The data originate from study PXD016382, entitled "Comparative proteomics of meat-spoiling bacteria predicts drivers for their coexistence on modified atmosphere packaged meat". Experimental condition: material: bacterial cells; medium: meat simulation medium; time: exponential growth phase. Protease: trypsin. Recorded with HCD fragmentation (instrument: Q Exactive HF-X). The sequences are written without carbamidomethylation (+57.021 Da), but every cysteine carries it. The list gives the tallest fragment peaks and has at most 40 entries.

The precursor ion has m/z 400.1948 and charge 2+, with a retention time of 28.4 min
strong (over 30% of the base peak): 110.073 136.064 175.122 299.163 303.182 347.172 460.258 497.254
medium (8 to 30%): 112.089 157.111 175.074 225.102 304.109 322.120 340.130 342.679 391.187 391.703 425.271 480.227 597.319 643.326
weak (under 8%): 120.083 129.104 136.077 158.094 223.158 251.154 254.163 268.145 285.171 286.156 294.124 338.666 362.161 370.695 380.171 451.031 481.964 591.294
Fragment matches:
| m/z | ion |
|---|---|
| 110.073 | immonium H |
| 112.089 | immonium R-NH3 |
| 157.111 | y1-H2O |
| 158.094 | y1-NH3 |
| 175.074 | a2 |
| 175.122 | y1 |
| 223.158 | internal HL-CO |
| 225.102 | internal SH |
| 251.154 | internal HL |
| 299.163 | y5++ |
| 322.120 | b3-H2O |
| 340.130 | b3 |
| 342.679 | y6++ |
| 347.172 | y3 |
| 391.187 | parent-H2O++ |
| 460.258 | y4 |
| 597.319 | y5 |
Sequence: DSHLGDR, almost certain, 99%
Calculated monoisotopic mass: 798.3620 Da
Intensity explained: 57%
Backbone bonds with an ion: 5 of 6
Taxon: Brochothrix thermosphacta
Precursor neutral mass: 798.375 Da
Termini: one end was not made by the enzyme